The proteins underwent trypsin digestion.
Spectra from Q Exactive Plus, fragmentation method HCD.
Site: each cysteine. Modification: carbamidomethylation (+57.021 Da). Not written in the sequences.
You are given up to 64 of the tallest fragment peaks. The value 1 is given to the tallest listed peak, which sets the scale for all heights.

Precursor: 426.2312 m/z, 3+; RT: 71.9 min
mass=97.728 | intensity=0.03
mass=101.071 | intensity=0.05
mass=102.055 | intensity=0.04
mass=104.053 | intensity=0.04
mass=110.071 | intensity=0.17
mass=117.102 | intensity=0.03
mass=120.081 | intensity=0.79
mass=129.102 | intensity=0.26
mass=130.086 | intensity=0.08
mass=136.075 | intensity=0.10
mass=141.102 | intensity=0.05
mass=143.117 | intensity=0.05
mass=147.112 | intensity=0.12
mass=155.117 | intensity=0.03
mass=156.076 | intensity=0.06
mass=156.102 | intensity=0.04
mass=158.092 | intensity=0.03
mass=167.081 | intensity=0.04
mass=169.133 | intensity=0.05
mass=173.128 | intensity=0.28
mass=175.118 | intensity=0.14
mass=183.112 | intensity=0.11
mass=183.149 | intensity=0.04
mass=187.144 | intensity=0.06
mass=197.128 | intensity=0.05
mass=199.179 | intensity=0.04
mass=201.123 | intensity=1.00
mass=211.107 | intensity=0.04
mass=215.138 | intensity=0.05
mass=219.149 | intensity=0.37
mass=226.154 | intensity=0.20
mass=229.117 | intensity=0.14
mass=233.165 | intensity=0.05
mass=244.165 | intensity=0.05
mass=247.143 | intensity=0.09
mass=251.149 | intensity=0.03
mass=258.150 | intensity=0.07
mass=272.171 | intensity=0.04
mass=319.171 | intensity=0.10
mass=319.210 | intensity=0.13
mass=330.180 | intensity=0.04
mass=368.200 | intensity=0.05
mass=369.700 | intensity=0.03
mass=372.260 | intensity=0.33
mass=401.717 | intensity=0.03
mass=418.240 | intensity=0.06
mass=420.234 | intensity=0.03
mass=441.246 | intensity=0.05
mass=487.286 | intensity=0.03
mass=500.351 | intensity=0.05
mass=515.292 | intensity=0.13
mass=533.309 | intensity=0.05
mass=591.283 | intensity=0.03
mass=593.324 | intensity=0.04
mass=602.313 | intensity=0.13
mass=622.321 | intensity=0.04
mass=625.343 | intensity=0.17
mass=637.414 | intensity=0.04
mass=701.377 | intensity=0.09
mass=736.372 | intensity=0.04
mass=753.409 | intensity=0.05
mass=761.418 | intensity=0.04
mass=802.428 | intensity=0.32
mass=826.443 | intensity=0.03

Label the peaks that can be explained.
y1	147.11
y3	372.26
y4	487.29
y5	602.31
y6	701.38
y7	802.43
y7(2+)	401.72
b2	229.12
y1-18	129.10
y1-17	130.09
b2-18	211.11
a2	201.12
internal FV-28	219.15
internal PK	226.15
internal FV	247.14
F immonium	120.08

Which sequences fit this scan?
{"DLFVTVDDPKK": "almost certain"}

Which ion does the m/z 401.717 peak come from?
m/z 401.717 is y7(2+): the last 7 residues (TVDDPKK), charge 2+.

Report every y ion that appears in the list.
y1, y3, y4, y5, y6 and y7.

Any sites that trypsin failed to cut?
No cut occurred after K10, so the count is 1.

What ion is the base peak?
At m/z 201.123: a2, corresponding to the first 2 residues (DL), charge 1+, minus CO.